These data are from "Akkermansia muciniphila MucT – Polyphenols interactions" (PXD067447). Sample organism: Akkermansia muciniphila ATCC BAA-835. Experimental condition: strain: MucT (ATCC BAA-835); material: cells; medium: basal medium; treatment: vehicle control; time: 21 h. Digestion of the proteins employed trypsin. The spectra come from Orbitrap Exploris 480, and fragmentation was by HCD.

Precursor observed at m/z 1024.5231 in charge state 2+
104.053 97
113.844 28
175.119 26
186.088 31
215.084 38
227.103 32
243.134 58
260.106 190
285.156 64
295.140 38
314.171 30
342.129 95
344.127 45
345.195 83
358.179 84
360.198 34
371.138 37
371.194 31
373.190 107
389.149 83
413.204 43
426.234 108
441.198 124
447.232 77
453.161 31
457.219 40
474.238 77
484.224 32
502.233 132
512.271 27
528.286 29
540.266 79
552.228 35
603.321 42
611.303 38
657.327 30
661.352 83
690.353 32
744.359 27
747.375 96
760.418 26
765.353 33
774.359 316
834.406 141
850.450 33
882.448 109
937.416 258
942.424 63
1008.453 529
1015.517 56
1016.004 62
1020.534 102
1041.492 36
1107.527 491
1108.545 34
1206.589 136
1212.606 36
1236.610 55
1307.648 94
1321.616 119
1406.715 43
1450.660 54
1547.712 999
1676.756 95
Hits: {"QGVPLM(+15.99)VAESPYVGTGIEGK": "90%"}
Error: +1.0 ppm; Matched intensity: 13%; Cleavages seen: 8 of 19; Taxon: Akkermansia muciniphila
Annotation:
- 661.35: y7
- 760.42: y8
- 1020.53: y10
- 1236.61: y12
- 1307.65: y13
- 1406.72: y14
- 882.45: y17++
- 186.09: b2
- 285.16: b3
- 850.45: y17-CH4SO++
- 1015.52: p-H2O++
- 1016.00: p-NH3++
- 104.05: Imm-M
Probable second peptide in the scan: AGMLEPEDVVACSGSGVSGAGR/2 at m/z 1024.97, with y1 175.12, b3 260.11, y4 360.20, b4 373.19, y5 447.23, b5 502.23, y7 603.32, y8 690.35, y9 747.38, y10 834.41, y11 937.42, b9 942.42, y12 1008.45, b10 1041.49, y13 1107.53, y14 1206.59, y15 1321.62, y16 1450.66, y17 1547.71, y18 1676.76